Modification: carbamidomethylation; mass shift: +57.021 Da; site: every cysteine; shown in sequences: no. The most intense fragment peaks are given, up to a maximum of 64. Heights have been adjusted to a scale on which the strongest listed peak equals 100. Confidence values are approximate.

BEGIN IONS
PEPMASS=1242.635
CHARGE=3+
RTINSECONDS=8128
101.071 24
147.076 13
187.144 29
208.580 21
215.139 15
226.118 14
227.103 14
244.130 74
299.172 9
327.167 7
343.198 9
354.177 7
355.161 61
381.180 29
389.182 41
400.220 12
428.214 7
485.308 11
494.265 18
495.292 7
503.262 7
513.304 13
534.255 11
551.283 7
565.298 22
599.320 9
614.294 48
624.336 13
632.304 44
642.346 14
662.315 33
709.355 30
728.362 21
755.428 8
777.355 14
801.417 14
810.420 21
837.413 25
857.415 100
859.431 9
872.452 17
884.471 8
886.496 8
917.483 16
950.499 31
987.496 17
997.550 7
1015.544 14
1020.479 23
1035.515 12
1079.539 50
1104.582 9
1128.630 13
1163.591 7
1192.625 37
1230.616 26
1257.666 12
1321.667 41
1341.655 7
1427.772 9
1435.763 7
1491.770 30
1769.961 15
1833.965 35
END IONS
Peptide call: EMIQTSKTEITDLRRTMQELEIELQSQLSM(ox)K (confidence 90%)
PTMs: oxidation on M30
Explained intensity: 25%
Species: Homo sapiens
Observed mass: 3724.883 Da
Residues the ladder does not order: E1-L20, S26-Q27, S29-K31
Peak annotations:
- 381.180: y3
- 494.265: y4
- 709.355: y6
- 837.413: y7
- 950.499: y8
- 1079.539: y9
- 1192.625: y10
- 1321.667: y11
- 886.496: y8-CH4SO
- 1015.544: y9-CH4SO
- 1128.630: y10-CH4SO
- 1257.666: y11-CH4SO
- 101.071: immonium Q

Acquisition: Species of origin: Homo sapiens. Recorded for this sample: material: stimulated saliva; extract: LysC and trypsin digest; method: nano-LC C18 reversed phase, Q Exactive HF, top12 DDA HCD. Frag. method: HCD.